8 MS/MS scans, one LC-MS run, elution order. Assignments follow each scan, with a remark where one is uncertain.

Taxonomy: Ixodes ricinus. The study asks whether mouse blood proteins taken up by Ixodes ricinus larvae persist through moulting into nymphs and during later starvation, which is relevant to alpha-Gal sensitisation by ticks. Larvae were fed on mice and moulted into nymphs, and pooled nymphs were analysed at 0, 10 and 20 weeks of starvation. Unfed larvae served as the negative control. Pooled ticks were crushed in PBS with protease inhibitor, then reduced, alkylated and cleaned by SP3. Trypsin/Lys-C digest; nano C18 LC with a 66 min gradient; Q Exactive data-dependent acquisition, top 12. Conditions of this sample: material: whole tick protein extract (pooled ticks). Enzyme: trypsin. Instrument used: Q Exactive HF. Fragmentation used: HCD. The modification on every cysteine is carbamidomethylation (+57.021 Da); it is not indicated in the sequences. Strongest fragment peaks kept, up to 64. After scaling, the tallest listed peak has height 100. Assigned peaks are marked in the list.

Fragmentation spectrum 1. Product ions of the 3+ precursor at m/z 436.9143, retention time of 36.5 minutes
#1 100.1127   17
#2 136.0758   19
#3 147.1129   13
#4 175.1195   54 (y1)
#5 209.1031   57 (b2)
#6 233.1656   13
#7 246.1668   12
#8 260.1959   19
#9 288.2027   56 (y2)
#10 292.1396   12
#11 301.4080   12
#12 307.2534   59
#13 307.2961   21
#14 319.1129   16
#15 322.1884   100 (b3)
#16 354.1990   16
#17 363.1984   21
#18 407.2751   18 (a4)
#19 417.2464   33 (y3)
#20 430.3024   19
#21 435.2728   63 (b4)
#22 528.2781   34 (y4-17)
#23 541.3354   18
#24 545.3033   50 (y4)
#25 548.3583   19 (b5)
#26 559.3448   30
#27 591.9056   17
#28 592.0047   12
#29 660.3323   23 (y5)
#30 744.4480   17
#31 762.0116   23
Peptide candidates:
* AHLILTDQELR, firm
PTMs: none
Measured neutral mass: 1307.721 Da
Specificity: one end was not made by the enzyme
Order taken from the database: A1-H2

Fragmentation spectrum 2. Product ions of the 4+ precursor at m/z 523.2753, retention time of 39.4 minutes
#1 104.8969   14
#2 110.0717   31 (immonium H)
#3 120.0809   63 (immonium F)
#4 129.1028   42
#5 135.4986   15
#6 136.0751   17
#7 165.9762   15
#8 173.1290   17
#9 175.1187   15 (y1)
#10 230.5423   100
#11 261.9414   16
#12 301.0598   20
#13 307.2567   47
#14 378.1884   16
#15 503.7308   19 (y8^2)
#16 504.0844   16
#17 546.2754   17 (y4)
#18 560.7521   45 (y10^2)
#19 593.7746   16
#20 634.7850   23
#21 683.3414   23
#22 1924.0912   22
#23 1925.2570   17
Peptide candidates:
* KPPVSLSLFGGHDAHGWQR at M+1, good
PTMs: none
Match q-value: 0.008
Measured neutral mass: 2089.072 Da (M+1 peak)
Order taken from the database: K1-F9, H12-H15, G16-Q18

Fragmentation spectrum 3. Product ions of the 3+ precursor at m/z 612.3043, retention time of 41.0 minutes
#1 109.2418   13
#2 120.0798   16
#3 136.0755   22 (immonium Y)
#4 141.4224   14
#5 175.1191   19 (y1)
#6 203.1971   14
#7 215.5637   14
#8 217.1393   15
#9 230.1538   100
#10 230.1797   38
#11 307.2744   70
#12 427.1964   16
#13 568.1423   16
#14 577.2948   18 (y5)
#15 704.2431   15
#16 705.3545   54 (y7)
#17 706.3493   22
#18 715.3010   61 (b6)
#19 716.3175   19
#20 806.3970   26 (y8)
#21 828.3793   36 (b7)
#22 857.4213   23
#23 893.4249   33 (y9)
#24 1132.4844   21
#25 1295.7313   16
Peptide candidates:
* AHYEDVLLSTGASESVR at M+1, good
PTMs: none
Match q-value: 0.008
Measured neutral mass: 1833.891 Da (M+1 peak)
Order taken from the database: A1-V6, G11-A12, S13-V16

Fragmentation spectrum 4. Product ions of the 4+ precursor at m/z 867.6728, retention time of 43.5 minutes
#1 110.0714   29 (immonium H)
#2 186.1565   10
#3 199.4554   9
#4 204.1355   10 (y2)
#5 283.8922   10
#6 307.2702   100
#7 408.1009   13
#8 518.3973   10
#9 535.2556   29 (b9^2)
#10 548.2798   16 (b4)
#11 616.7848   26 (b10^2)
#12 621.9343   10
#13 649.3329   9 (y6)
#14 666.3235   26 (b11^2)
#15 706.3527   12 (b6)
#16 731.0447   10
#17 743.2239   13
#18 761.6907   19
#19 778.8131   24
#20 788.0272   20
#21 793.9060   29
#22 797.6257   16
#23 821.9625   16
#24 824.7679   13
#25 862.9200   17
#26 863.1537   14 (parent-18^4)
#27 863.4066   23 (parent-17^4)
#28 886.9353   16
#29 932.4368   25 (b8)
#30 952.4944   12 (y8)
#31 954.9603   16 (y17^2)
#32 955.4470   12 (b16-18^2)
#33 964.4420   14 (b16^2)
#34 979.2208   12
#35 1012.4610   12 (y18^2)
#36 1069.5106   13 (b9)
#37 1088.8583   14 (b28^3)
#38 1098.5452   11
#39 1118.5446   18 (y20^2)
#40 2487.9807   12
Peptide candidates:
* YRLDGTPEHYVIN(deam)HACATSETVFRPYGQGK, tentative
* YRLDGTPEHYVINHACATSETVFRPYGQGK at M+1, speculative
Either deamidation, or the instrument picked a heavier isotope.
Measured neutral mass: 3466.662 Da

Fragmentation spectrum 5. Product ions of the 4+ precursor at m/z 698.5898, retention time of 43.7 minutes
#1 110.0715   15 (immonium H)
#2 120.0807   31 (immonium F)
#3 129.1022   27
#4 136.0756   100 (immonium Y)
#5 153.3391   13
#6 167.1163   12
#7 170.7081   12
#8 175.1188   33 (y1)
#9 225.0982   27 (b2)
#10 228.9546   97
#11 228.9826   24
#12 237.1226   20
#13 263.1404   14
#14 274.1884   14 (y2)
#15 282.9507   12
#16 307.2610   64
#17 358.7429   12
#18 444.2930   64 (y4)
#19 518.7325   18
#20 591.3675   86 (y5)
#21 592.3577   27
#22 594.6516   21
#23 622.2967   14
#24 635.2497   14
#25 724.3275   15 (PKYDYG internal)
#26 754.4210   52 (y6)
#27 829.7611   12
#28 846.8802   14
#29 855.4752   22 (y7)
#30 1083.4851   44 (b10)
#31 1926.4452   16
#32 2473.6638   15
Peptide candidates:
* SHVHLSSGYDPKYDYGGATYFGIVR at M+2, good
PTMs: none
Measured neutral mass: 2790.330 Da (M+2 peak)
Order taken from the database: S1-H2, V3-D10, P11-A18, G22-I23

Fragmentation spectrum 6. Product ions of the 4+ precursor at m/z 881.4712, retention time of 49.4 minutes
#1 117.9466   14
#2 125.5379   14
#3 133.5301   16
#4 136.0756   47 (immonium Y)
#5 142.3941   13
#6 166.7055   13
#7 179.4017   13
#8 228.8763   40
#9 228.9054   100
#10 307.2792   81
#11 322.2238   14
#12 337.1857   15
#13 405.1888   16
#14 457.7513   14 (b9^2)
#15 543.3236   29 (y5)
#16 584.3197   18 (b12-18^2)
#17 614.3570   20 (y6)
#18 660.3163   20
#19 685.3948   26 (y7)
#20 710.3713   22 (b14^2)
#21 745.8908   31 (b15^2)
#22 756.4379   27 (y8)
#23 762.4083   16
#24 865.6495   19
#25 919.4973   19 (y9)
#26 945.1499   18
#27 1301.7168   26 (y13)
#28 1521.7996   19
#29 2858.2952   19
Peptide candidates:
* VSTIHHAPAVATYAAPAVSYAAAPIATYAAAPAVTR at M+1, good
PTMs: none
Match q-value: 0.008
Measured neutral mass: 3521.856 Da (M+1 peak)
Order taken from the database: V1-A9, V10-A14, P16-A23, P24-T27, P32-R36

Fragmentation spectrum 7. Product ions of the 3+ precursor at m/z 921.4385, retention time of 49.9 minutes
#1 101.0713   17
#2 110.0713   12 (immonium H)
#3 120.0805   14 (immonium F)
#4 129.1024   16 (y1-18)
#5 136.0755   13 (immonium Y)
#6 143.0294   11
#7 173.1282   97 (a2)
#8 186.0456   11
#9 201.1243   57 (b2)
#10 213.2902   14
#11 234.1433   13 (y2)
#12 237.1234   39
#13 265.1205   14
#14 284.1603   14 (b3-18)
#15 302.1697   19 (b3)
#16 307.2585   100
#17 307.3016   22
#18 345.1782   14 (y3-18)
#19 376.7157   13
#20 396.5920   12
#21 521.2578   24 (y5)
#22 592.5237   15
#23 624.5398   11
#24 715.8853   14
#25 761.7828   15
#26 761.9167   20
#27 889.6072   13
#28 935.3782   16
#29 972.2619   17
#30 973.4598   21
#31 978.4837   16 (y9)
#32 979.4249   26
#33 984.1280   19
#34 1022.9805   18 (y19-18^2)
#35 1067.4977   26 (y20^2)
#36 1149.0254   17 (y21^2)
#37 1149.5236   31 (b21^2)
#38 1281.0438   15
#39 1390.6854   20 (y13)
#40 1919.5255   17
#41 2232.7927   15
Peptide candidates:
* TVTYYADESGFHAEVITNELGTESK at M+1, good
PTMs: none
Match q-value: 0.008
Measured neutral mass: 2761.294 Da (M+1 peak)
Order taken from the database: T1-V2, A6-H12, A13-I16, T17-L20, T22-E23, S24-K25

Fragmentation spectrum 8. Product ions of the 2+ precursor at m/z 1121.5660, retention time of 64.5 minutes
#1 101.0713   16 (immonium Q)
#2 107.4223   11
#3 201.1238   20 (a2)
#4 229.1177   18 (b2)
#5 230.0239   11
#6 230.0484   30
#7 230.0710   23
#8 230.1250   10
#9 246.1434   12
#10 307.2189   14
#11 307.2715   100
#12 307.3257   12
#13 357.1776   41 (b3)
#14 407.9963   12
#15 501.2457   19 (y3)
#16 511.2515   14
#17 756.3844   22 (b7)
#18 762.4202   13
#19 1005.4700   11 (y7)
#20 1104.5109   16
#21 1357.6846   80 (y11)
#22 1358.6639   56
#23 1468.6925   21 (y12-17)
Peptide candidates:
* DLQVSNVQPGVVELFDYYR at M+1, good
PTMs: none
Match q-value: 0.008
Measured neutral mass: 2241.117 Da (M+1 peak)
Order taken from the database: D1-L2, V4-V7, P9-V12, E13-D16, Y17-R19